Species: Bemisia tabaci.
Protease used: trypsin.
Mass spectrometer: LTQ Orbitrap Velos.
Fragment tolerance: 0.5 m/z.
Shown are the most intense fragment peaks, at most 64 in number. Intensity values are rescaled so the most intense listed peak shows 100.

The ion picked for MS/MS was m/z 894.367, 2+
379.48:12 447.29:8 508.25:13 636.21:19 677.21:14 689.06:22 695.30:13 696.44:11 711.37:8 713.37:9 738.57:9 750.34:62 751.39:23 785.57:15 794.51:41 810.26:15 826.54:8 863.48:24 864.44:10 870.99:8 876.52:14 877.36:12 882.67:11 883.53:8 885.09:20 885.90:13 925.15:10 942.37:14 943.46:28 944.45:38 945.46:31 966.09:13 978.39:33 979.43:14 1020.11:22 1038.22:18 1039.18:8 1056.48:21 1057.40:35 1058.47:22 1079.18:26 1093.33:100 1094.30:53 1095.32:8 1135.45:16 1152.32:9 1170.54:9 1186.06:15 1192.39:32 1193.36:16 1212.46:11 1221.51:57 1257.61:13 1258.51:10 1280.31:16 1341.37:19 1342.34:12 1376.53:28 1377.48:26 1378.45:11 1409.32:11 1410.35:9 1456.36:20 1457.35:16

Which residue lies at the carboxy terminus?
Residue: lysine (K).

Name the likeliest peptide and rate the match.
SLMDC(+45.99)VDDLNQETMK
How sure: near certain

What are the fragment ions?
447.29 b4 | 508.25 y4 | 636.21 y5 | 677.21 b6-H2O | 750.34 y6 | 751.39 y6+i | 794.51 y13^2 | 810.26 b7 | 885.09 precursor-H2O^2 | 925.15 b8 | 978.39 y8 | 979.43 y8+i | 1038.22 b9 | 1039.18 b9+i | 1093.33 y9 | 1094.30 y9+i | 1152.32 b10 | 1192.39 y10 | 1193.36 y10+i | 1280.31 b11 | 1341.37 y11 | 1342.34 y11+i | 1409.32 b12 | 1410.35 b12+i | 1456.36 y12 | 1457.35 y12+i

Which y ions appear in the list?
y4, y5, y6, y8, y9, y10, y11, y12 and y13.